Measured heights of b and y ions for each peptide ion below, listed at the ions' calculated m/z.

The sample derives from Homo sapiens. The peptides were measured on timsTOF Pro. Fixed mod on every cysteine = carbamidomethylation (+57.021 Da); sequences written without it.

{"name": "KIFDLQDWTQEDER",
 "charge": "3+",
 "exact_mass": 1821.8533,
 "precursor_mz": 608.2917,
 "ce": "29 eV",
 "ms2": [[304.162,1.00,"y2"],[419.188,0.92,"y3"],[504.282,0.66,"b4"],[548.231,0.38,"y4"],[617.366,0.84,"b5"],[676.290,0.72,"y5"],[777.337,0.53,"y6"],[860.451,0.42,"b7"],[963.417,0.68,"y7"],[1046.531,0.19,"b8"],[1078.444,0.54,"y8"]]}

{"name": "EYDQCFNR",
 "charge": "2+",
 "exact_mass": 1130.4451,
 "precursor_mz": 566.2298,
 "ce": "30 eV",
 "ms2": [[289.162,0.76,"y2"],[436.230,1.00,"y3"],[596.261,0.69,"y4"],[724.320,0.87,"y5"],[839.346,0.20,"y6"],[1002.410,0.07,"y7"]]}

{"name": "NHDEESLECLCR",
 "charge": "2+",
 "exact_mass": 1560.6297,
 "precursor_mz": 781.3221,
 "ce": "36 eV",
 "ms2": [[496.179,1.00,"b4"],[608.264,0.61,"y4"],[625.221,0.58,"b5"],[712.253,0.39,"b6"],[737.307,0.43,"y5"],[850.391,0.46,"y6"],[937.423,0.30,"y7"],[1066.466,0.48,"y8"],[1227.495,0.67,"b10"]]}

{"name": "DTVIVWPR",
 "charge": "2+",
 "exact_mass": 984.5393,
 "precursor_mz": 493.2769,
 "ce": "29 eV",
 "ms2": [[217.082,0.19,"b2"],[272.172,0.16,"y2"],[316.150,0.24,"b3"],[429.234,0.35,"b4"],[458.251,0.32,"y3"],[557.319,0.65,"y4"],[670.404,1.00,"y5"],[769.472,0.65,"y6"]]}

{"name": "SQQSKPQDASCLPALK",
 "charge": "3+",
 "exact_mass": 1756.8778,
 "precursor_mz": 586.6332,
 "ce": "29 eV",
 "ms2": [[344.156,0.44,"b3"],[394.720,0.72,"y7²⁺"],[428.287,0.52,"y4"],[529.249,0.91,"b10²⁺"],[541.371,0.57,"y5"],[600.308,1.00,"y11²⁺"],[656.336,0.58,"b6"],[664.356,0.72,"y12²⁺"],[701.401,0.75,"y6"],[707.872,0.46,"y13²⁺"],[771.901,0.50,"y14²⁺"],[788.433,0.61,"y7"],[806.393,0.52,"b15²⁺"],[859.471,0.13,"y8"],[974.498,0.89,"y9"],[1102.556,0.30,"y10"],[1199.609,0.42,"y11"]]}

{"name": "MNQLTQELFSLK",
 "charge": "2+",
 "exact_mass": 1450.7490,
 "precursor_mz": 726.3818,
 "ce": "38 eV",
 "ms2": [[246.091,0.59,"b2"],[347.229,0.37,"y3"],[374.149,0.39,"b3"],[487.233,0.31,"b4"],[494.297,0.81,"y4"],[607.381,0.36,"y5"],[716.340,0.27,"b6"],[736.424,0.33,"y6"],[864.483,0.48,"y7"],[965.530,1.00,"y8"],[1078.614,0.34,"y9"]]}

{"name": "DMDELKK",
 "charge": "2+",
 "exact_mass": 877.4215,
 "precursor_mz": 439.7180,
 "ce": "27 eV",
 "ms2": [[247.075,0.07,"b2"],[275.208,0.30,"y2"],[362.102,0.15,"b3"],[388.292,0.05,"y3"],[491.144,0.17,"b4"],[517.334,0.30,"y4"],[604.228,0.09,"b5"],[632.361,1.00,"y5"],[763.402,0.08,"y6"]]}

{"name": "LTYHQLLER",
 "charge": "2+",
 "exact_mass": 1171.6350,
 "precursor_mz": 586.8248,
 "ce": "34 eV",
 "ms2": [[530.330,0.92,"y4"],[643.320,0.36,"b5"],[658.388,1.00,"y5"],[756.404,0.32,"b6"],[795.447,0.16,"y6"],[869.488,0.38,"b7"],[958.510,0.61,"y7"],[998.531,0.36,"b8"],[1059.558,0.20,"y8"]]}

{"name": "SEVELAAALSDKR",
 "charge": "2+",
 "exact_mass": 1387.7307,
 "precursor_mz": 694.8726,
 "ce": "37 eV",
 "ms2": [[217.082,0.21,"b2"],[303.214,0.32,"y2"],[316.150,0.17,"b3"],[418.241,0.19,"y3"],[445.193,0.43,"b4"],[505.273,0.22,"y4"],[558.277,0.18,"b5"],[618.357,0.34,"y5"],[629.314,0.17,"b6"],[689.394,0.49,"y6"],[700.351,0.05,"b7"],[760.431,0.86,"y7"],[771.388,0.13,"b8"],[831.468,1.00,"y8"],[884.472,0.16,"b9"],[944.552,0.26,"y9"],[971.504,0.15,"b10"],[1073.595,0.19,"y10"],[1172.663,0.06,"y11"]]}

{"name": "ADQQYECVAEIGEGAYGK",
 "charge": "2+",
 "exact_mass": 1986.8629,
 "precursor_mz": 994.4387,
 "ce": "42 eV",
 "ms2": [[315.130,0.71,"b3"],[367.198,0.49,"y3"],[443.188,0.69,"b4"],[495.256,0.31,"y5"],[606.252,0.91,"b5"],[624.299,0.41,"y6"],[681.320,1.00,"y7"],[735.294,0.64,"b6"],[794.404,0.55,"y8"],[895.325,0.87,"b7"],[923.447,0.78,"y9"],[994.393,0.52,"b8"],[994.484,0.76,"y10"],[1093.552,0.33,"y11"],[1194.473,0.69,"b10"],[1253.583,0.87,"y12"]]}

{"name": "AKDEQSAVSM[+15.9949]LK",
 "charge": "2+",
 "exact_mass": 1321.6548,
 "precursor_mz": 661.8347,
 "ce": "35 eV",
 "ms2": [[260.197,0.50,"y2"],[315.166,0.45,"b3"],[444.209,0.42,"b4"],[494.264,0.72,"y4"],[572.267,0.62,"b5"],[593.333,0.58,"y5"],[659.299,0.49,"b6"],[664.370,0.63,"y6"],[730.337,0.36,"b7"],[751.402,1.00,"y7"],[829.405,0.24,"b8"],[879.460,0.39,"y8"],[1008.503,0.24,"y9"],[1123.530,0.95,"y10"],[1176.557,0.30,"b11"]]}

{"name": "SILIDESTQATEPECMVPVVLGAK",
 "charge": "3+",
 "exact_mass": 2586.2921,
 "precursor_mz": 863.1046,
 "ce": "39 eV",
 "ms2": [[314.207,1.00,"b3"],[650.344,0.90,"y12²⁺"],[671.361,0.30,"b6"],[683.445,0.74,"y7"],[758.393,0.78,"b7"],[782.513,0.52,"y8"],[913.554,0.35,"y9"],[1058.536,0.45,"b10"],[1081.011,0.71,"y20²⁺"],[1288.627,0.45,"b12"],[1299.680,0.98,"y12"]]}

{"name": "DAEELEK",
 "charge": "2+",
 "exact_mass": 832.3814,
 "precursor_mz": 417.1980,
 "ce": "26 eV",
 "ms2": [[276.155,0.56,"y2"],[389.239,0.67,"y3"],[445.157,0.52,"b4"],[518.282,1.00,"y4"],[647.325,0.65,"y5"],[718.362,0.57,"y6"]]}